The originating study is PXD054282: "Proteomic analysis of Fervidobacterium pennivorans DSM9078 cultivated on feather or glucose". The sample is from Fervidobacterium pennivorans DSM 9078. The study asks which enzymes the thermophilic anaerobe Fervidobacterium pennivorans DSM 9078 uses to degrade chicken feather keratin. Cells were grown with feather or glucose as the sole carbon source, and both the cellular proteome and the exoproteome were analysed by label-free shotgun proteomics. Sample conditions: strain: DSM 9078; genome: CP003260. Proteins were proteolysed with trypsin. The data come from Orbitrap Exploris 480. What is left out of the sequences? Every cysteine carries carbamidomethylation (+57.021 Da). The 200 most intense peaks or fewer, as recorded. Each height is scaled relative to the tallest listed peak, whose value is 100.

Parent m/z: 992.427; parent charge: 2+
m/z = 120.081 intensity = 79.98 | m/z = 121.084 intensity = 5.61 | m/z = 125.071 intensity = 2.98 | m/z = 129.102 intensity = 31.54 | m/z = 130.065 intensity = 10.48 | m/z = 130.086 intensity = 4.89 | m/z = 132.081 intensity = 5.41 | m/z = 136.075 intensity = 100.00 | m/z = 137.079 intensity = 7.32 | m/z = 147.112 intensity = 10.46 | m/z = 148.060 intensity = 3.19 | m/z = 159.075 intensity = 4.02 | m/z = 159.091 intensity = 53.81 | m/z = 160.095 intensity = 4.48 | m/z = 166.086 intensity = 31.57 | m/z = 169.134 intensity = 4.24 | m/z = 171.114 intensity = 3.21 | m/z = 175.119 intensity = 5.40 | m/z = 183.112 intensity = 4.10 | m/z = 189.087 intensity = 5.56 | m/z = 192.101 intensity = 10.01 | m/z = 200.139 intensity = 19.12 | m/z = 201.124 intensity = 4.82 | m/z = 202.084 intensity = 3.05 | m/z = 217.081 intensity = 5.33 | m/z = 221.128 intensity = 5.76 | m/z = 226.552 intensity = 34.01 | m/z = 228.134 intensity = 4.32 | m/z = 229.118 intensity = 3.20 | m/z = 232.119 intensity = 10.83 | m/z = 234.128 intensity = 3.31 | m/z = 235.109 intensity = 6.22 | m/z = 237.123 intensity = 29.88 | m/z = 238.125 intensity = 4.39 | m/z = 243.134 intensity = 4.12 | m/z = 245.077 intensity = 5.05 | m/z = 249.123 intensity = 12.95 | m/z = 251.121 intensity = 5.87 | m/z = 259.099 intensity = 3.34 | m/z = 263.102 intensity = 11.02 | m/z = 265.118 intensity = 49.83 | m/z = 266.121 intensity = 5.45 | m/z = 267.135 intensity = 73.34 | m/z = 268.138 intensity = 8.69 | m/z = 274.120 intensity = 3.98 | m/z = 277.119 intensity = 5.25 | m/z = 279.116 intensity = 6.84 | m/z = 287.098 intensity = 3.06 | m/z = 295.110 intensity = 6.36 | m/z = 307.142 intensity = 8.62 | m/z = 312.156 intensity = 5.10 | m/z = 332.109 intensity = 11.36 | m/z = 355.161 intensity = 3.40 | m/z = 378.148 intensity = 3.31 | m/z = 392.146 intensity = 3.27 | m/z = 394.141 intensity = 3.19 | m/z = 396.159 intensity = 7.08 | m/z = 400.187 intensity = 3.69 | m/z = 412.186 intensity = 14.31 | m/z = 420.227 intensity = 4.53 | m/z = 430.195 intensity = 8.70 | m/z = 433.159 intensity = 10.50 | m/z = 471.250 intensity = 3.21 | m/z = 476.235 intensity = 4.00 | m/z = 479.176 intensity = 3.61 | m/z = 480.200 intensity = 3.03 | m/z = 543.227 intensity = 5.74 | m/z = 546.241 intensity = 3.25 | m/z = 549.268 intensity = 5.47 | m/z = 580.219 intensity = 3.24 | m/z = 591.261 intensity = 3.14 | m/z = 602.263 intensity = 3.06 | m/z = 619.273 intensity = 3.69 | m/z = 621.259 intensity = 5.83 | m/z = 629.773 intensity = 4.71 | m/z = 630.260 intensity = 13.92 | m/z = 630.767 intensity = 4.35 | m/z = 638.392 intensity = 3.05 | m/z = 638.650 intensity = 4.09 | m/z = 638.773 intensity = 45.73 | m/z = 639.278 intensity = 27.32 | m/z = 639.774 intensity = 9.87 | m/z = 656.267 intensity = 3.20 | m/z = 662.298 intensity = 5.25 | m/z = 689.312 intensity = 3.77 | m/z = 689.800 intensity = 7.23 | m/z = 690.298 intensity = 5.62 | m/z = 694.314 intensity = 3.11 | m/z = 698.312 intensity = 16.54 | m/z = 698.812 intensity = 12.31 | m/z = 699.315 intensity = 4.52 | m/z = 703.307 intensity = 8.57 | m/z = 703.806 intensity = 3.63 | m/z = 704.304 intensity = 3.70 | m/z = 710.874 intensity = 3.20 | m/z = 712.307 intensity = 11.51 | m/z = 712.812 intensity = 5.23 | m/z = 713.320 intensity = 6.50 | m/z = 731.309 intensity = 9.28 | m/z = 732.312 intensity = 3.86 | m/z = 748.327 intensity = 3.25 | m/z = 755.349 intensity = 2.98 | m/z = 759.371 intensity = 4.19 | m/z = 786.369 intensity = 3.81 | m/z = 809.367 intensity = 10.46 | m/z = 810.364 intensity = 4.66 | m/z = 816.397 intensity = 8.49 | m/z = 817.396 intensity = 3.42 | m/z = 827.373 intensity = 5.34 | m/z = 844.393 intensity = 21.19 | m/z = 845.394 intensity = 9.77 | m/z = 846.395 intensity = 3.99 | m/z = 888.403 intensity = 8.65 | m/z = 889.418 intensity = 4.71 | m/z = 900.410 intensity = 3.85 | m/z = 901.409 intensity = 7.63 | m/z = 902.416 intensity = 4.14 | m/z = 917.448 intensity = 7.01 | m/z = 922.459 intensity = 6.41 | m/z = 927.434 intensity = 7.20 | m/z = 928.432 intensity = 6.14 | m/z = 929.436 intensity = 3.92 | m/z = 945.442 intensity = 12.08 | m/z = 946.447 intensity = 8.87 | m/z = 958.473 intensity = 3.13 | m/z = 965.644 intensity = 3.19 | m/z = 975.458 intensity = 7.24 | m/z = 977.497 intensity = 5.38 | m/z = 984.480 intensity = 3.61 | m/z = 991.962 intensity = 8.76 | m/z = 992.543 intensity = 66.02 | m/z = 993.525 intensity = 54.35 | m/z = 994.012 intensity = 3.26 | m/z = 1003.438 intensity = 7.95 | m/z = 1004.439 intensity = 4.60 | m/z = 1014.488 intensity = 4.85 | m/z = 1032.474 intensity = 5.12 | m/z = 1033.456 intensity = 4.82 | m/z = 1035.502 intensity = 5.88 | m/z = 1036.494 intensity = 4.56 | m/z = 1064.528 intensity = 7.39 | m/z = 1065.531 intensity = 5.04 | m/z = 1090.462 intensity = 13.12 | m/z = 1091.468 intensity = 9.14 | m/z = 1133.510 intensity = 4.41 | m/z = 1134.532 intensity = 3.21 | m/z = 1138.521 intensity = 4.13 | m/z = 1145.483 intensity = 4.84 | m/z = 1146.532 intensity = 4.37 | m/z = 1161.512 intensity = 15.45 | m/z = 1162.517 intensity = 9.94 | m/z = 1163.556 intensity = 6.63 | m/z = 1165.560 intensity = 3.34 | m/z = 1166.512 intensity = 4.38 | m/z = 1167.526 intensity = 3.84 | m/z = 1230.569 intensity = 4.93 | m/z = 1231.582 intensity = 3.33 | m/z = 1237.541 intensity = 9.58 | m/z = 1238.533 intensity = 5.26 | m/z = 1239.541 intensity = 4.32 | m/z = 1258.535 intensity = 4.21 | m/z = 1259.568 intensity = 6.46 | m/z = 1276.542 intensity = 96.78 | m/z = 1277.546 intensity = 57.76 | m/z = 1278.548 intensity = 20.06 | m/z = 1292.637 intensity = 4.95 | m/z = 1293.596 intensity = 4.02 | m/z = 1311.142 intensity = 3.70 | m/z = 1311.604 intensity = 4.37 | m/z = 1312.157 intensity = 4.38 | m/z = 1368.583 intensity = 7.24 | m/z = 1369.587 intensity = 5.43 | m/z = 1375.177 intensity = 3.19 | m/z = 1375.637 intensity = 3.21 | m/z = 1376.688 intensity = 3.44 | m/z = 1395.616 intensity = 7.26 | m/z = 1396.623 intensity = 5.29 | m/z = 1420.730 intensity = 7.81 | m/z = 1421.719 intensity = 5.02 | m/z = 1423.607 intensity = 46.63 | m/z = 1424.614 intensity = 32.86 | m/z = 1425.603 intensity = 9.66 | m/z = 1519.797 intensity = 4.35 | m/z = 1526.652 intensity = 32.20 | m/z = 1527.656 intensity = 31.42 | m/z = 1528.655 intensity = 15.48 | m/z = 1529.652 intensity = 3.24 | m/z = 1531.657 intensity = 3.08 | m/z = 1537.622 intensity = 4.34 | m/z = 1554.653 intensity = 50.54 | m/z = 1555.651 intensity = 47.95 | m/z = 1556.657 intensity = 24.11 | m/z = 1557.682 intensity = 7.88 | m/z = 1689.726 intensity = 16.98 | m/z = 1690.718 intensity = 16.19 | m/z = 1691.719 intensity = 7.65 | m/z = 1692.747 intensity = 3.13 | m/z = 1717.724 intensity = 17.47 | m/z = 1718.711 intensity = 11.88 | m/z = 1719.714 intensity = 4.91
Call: WSDGREITSEDFMYTF
Probability correct: 99%
Close rivals: n/a
Elemental formula: C89H122N20O30S | Organism: Fervidobacterium pennivorans | Precursor neutral mass: 1982.839 Da | Specificity: one end was not made by the enzyme | Residues whose order the peaks leave open: W1-S2, D3-R5
Ion assignments: 166.086: y1; 267.135: y2; 430.195: y3; 274.120: b2; 602.263: b5; 731.309: b6; 844.393: b7; 945.442: b8; 1032.474: b9; 1161.512: b10; 1276.542: b11; 638.773: b11^2; 1423.607: b12; 712.307: b12^2; 1554.653: b13; 1717.724: b14; 249.123: y2-H2O; 412.186: y3-H2O; 543.227: y4-H2O; 827.373: b7-NH3; 927.434: b8-H2O; 1258.535: b11-H2O; 629.773: b11-H2O^2; 630.260: b11-NH3^2; 703.307: b12-H2O^2; 1537.622: b13-NH3; 816.397: a7; 917.448: a8; 1395.616: a12; 1526.652: a13; 1689.726: a14; 189.087: int(TS); 217.081: int(SE); 235.109: int(DF-CO); 237.123: int(YT-CO); 243.134: int(EI); 245.077: int(ED); 251.121: int(FM-CO); 263.102: int(DF); 265.118: int(YT); 279.116: int(FM); 295.110: int(MY); 332.109: int(SED); 378.148: int(MYT-H2O); 392.146: int(EDF); 394.141: int(DFM); 396.159: int(MYT); 433.159: int(TSED); 479.176: int(SEDF); 120.081: Imm-F; 136.075: Imm-Y; 159.091: Imm-W; 121.084: Imm-F iso1; 137.079: Imm-Y iso1; 160.095: Imm-W iso1; 238.125: int(YT-CO) iso1; 266.121: int(YT) iso1; 268.138: y2 iso1; 630.767: b11-NH3^2 iso1; 639.278: b11^2 iso1; 639.774: b11^2 iso2; 703.806: b12-H2O^2 iso1; 704.304: b12-H2O^2 iso2; 712.812: b12^2 iso1; 713.320: b12^2 iso2; 732.312: b6 iso1; 817.396: a7 iso1; 845.394: b7 iso1; 846.395: b7 iso2; 928.432: b8-H2O iso1; 929.436: b8-H2O iso2; 946.447: b8 iso1; 1162.517: b10 iso1; 1277.546: b11 iso1; 1278.548: b11 iso2; 1396.623: a12 iso1; 1424.614: b12 iso1; 1527.656: a13 iso1; 1528.655: a13 iso2; 1529.652: a13 iso3; 1555.651: b13 iso1; 1556.657: b13 iso2; 1690.718: a14 iso1; 1691.719: a14 iso2